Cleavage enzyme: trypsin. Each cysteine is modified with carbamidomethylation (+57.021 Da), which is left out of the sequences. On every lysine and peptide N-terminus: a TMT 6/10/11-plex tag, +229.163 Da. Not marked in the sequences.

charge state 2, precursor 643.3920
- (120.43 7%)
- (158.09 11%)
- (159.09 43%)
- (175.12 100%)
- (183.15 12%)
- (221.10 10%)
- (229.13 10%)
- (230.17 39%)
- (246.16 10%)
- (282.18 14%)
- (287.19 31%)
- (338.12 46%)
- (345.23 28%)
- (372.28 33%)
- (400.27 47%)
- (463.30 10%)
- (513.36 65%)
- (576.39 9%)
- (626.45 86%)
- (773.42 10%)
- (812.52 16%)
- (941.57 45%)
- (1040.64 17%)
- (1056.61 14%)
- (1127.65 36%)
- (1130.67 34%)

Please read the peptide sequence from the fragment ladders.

The neutral mass calculated from the precursor m/z 643.3920 and charge 2+ is 1284.769 Da.

y series, C-terminal end first, starting from the mass of water plus a proton (19.018):
y1 175.12: +156.10 = R
y2 246.16: +71.04 = A
y3 345.23: +99.07 = V
y? 773.42: +428.19 = an unresolved gap
Taking the last y ion from MH+ leaves 512.36 = an unresolved gap

Reading from the N-terminal end, the b series starts at a proton (1.007):
b1 287.19: +286.18 = G with the terminal +229.16
b2 400.27: +113.08 = L/I
b3 513.36: +113.09 = L/I
b4 626.45: +113.09 = L/I
b5 812.52: +186.07 = W
b6 941.57: +129.05 = E
b7 1040.64: +99.07 = V
Whole peptide (MH+, less water) minus the last b ion: 227.13 = a gap that could be A + R, or L/I + N, or Q + V

Match = GLILWEVAR, mass (calc.) = 1284.776 Da. The ladders do not distinguish L from I.

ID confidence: confident
Assigned peaks:
- y(1)-NH3, 158.09
- imm. W, 159.09
- y(1), 175.12
- y(2)-NH3, 229.13
- intact tag, 230.17
- y(2), 246.16
- b(1), 287.19
- y(3), 345.23
- a(2), 372.28
- b(2), 400.27
- b(3), 513.36
- b(4), 626.45
- y(6), 773.42
- b(5), 812.52
- b(6), 941.57
- b(7), 1040.64